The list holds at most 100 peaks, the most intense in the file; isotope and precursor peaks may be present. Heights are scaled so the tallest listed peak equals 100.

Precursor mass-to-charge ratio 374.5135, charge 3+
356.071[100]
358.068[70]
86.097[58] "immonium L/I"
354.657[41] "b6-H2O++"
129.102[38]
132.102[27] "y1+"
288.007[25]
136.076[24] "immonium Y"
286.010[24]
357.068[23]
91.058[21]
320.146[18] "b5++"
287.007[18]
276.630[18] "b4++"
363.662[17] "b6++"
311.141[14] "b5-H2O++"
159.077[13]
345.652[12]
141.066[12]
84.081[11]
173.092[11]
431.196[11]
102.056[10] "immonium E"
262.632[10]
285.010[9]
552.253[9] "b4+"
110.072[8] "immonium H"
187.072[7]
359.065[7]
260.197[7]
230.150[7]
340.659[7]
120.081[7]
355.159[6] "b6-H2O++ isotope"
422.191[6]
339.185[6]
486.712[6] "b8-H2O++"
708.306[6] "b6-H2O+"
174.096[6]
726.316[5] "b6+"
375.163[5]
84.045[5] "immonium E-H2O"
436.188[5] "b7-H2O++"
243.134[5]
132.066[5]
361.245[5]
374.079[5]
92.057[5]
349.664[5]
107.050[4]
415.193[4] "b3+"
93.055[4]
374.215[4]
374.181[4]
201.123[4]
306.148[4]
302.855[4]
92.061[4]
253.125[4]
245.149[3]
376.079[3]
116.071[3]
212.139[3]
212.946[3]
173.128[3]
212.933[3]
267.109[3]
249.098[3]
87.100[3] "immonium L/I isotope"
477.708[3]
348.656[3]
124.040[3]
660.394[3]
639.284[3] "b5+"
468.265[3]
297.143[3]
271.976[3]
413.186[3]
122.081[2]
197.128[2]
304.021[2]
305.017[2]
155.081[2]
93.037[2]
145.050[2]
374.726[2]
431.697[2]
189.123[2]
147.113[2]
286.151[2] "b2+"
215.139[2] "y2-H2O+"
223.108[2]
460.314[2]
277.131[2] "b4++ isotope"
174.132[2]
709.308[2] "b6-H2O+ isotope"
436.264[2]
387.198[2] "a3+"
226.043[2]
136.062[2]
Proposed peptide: REEHSSYTL 99%
Modified residues: none | Formula: C47H72N14O18 | Error: +3.4 ppm | Bond coverage: 6 of 8 | Source protein: Desmoglein-2 (DSG2, Q14126) | Organism: Homo sapiens

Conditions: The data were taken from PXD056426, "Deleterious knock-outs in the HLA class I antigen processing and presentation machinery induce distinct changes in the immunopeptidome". The analysed material came from Homo sapiens. Sample details: strain: HAP1; material: cultured cells; extract: HLA class I immunopeptides (W6/32 immunoprecipitation). Take into account that no protease digestion was applied to these peptides. Acquisition details: instrument Q Exactive HF, fragmentation HCD.